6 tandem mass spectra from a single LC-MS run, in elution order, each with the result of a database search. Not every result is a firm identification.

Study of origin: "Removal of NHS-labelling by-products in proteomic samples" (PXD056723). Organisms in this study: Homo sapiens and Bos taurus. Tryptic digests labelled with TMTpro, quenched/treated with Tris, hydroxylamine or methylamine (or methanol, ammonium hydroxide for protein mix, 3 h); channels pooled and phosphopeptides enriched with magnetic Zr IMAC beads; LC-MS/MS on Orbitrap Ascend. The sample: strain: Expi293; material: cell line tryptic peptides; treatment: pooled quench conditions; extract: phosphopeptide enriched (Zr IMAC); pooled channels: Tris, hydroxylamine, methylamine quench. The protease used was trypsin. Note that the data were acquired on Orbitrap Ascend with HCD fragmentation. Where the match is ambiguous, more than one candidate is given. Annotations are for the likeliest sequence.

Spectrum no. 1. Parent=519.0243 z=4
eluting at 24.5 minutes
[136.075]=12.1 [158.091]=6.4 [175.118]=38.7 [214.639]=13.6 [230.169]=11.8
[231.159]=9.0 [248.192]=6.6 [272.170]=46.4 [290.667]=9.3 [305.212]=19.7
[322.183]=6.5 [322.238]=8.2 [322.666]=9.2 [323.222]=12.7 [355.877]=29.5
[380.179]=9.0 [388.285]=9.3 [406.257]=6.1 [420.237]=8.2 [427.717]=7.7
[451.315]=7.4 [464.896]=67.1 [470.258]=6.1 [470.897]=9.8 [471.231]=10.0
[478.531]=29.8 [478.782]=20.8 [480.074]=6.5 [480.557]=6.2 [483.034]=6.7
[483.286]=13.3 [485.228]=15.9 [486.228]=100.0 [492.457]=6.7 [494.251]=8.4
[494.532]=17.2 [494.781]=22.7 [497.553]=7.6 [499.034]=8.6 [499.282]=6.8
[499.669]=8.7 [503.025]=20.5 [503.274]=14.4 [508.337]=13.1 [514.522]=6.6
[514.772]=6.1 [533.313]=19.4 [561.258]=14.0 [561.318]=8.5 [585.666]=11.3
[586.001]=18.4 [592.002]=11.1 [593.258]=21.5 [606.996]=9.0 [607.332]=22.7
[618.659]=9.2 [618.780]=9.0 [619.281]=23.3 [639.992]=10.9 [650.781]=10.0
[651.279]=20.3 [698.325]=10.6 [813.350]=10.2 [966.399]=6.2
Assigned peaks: 451.32 is y1 +K[TMTpro]; 508.34 is y2 +G; 231.16 is b1 2+ +[TMTpro]-R; 533.31 is b8-H3PO4 2+; 494.53 is precursor-H3PO4 4+; 503.03 is precursor-CH4SO 4+; 514.52 is precursor-H2O 4+; 514.77 is precursor-NH3 4+; 305.21 is whole tag; 494.78 is precursor-H3PO4 4+ 13C; 503.27 is precursor-CH4SO 4+ 13C
Peptide matches:
1. [TMTpro]-RPAGGRPS[Phospho]PSAM[Oxidation]GK[TMTpro], highly likely

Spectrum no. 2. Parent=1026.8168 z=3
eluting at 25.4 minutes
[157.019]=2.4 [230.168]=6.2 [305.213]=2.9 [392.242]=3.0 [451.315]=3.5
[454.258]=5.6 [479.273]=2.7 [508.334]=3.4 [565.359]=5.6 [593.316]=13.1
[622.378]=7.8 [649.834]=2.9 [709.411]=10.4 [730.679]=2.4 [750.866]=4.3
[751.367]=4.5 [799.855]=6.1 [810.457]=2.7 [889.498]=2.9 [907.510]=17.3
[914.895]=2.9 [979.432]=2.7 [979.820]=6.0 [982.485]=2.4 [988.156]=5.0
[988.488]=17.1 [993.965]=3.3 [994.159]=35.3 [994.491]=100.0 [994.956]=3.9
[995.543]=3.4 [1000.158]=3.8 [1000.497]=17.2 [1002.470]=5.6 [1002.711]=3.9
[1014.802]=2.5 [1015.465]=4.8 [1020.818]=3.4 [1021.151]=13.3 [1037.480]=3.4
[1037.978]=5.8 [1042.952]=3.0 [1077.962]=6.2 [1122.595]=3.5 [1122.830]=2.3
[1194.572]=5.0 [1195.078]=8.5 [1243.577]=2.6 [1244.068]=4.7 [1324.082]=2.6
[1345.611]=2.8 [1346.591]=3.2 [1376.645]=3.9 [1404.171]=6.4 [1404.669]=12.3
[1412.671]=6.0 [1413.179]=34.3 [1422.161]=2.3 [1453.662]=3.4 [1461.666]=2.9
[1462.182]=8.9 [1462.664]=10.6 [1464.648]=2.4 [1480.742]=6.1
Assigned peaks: 451.32 is y1 +K[TMTpro]; 508.33 is y2 +G; 565.36 is y3 +G; 622.38 is y4 +G; 709.41 is y5 +S; 810.46 is y6 +T; 907.51 is y7 +P; 454.26 is y7 2+; 1122.60 is y9 +QS; 1480.74 is y12 +TEQ; 1243.58 is y21 2+; 392.24 is b1 +[TMTpro]-S; 479.27 is b2 +S; 593.32 is b3 +N; 799.86 is b12 2+; 914.90 is b14 2+ +TE; 1042.95 is b16 2+ +QQ; 889.50 is y7-H2O; 1194.57 is y21-H3PO4 2+; 649.83 is b10-H3PO4 2+; 750.87 is b12-H3PO4 2+; 993.97 is b16-H3PO4 2+; 1037.48 is b17-H3PO4 2+; 1077.96 is b17-NH3 2+; 994.16 is precursor-H3PO4 3+; 1020.82 is precursor-H2O 3+; 305.21 is whole tag; 751.37 is b12-H3PO4 2+ 13C; 994.49 is precursor-H3PO4 3+ 13C; 1037.98 is b17-H3PO4 2+ 13C; 1195.08 is y21-H3PO4 2+ 13C; 1244.07 is y21 2+ 13C
Peptide matches:
1. [TMTpro]-SSNPPARSQS[Phospho]SDTEQQSPTSGGGK[TMTpro], about even
2. [TMTpro]-SSNPPARS[Phospho]QSSDTEQQSPTSGGGK[TMTpro], less likely
The peaks do not settle the modification site.

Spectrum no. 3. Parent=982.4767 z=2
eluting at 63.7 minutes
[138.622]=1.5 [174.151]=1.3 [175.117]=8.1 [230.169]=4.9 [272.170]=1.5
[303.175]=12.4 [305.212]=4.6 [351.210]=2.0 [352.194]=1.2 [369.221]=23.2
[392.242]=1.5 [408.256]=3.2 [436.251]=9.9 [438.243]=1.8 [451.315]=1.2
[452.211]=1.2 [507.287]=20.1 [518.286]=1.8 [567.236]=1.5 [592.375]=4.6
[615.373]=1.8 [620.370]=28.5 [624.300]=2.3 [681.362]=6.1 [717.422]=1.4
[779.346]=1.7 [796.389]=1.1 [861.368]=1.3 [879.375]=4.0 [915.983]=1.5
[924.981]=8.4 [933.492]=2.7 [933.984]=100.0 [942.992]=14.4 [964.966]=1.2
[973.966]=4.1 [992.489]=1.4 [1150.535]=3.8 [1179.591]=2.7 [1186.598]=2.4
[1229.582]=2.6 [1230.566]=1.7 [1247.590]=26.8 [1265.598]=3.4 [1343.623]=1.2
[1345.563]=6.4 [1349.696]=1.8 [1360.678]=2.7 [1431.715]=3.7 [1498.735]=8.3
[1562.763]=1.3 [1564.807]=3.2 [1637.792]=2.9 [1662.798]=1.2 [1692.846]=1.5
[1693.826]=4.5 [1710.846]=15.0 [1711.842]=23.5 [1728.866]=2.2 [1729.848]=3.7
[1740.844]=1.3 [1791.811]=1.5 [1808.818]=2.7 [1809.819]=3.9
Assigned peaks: 175.12 is y1 +R; 303.18 is y2 +Q; 992.49 is y9; 392.24 is b1 +[TMTpro]-S; 518.29 is b3-H2O; 933.49 is precursor-H3PO4 2+; 973.97 is precursor-NH3 2+; 305.21 is whole tag
Peptide matches:
1. [TMTpro]-SGSGIS[Phospho]VISSTSVDQR, about even
2. [TMTpro]-SGS[Phospho]GISVISSTSVDQR, less likely
The peaks do not settle the modification site.

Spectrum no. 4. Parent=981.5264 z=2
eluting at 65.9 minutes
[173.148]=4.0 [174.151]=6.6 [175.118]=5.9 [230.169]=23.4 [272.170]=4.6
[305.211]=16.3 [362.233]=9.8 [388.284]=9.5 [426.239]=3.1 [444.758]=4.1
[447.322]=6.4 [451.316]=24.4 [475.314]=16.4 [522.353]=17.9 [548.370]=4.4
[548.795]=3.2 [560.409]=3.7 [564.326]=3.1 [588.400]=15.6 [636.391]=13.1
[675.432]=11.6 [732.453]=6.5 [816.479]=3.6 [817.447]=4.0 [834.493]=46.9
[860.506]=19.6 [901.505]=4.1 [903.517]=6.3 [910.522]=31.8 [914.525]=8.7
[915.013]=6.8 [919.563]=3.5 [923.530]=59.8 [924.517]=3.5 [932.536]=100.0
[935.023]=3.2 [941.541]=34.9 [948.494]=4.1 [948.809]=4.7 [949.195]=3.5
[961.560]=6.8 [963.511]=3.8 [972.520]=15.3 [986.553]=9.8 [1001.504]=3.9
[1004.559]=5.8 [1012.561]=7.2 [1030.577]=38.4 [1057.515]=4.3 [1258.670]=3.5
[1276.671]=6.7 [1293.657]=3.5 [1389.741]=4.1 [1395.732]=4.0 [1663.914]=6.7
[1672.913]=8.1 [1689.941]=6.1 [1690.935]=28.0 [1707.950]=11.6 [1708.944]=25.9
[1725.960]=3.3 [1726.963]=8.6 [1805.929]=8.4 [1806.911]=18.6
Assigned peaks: 451.32 is y1 +K[TMTpro]; 522.35 is y2 +A; 636.39 is y3 +N; 834.49 is y5 +PT; 362.23 is b1 +[TMTpro]-G; 475.31 is b2 +L; 588.40 is b3 +L; 675.43 is b4 +S; 732.45 is b5 +G; 860.51 is b6 +Q; 961.56 is b7 +T; 816.48 is y5-H2O; 903.52 is y6-H3PO4; 1004.56 is y7-H3PO4; 1276.67 is y10-H3PO4; 1389.74 is y11-H3PO4; 1030.58 is b8-H3PO4; 447.32 is a2; 560.41 is a3; 932.54 is precursor-H3PO4 2+; 972.52 is precursor-H2O 2+; 305.21 is whole tag
Peptide matches:
1. [TMTpro]-GLLSGQTS[Phospho]PTNAK[TMTpro], almost certain

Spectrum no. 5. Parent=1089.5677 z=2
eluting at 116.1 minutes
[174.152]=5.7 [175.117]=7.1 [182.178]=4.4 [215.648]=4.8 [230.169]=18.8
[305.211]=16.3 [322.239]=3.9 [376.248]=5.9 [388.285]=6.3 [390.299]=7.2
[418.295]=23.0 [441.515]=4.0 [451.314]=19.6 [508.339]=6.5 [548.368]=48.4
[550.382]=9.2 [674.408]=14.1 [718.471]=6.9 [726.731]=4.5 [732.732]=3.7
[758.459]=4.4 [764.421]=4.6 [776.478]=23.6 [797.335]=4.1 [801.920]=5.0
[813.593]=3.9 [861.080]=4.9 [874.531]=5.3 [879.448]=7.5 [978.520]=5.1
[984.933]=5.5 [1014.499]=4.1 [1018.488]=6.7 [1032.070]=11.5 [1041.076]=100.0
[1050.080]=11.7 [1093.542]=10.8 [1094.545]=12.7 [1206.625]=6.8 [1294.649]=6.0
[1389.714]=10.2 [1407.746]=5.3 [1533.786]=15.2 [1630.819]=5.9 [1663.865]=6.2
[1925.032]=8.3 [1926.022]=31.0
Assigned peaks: 451.31 is y1 +K[TMTpro]; 548.37 is y2 +P; 418.30 is b1 +[TMTpro]-I; 764.42 is b4 +SMQ; 879.45 is b5 +D; 978.52 is b6 +V; 1093.54 is b7 +D; 1206.63 is b8 +L; 674.41 is y4-H3PO4; 874.53 is y6-H3PO4; 1389.71 is b10-NH3; 390.30 is a1; 305.21 is whole tag; 1094.55 is b7 13C
Peptide matches:
1. [TMTpro]-ISMQDVDLSLGS[Phospho]PK[TMTpro], almost certain

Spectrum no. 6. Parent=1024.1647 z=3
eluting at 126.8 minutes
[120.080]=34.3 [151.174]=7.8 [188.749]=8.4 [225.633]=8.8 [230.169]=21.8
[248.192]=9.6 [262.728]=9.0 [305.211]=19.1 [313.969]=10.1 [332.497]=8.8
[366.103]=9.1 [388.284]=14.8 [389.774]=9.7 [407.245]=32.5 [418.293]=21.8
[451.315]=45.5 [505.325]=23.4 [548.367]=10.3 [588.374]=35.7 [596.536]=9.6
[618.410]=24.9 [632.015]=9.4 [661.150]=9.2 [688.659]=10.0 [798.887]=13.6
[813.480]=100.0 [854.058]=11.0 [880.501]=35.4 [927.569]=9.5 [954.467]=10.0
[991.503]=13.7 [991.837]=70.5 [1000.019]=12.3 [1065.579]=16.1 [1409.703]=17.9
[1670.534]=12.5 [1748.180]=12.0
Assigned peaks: 451.32 is y1 +K[TMTpro]; 588.37 is y2 +H; 813.48 is y4 +PQ; 407.25 is y4 2+; 418.29 is b1 +[TMTpro]-L; 505.33 is b2 +S; 618.41 is b3 +I; 880.50 is b5 +FD; 1065.58 is b7 +AN; 954.47 is y14-H3PO4 2+; 991.50 is precursor-H3PO4 3+; 120.08 is imm F; 305.21 is whole tag
Peptide matches:
1. [TMTpro]-LSIFDANES[Phospho]GFESYEALPQHK[TMTpro], more likely than not
2. [TMTpro]-LSIFDANESGFES[Phospho]YEALPQHK[TMTpro], less likely
The peaks do not settle the modification site.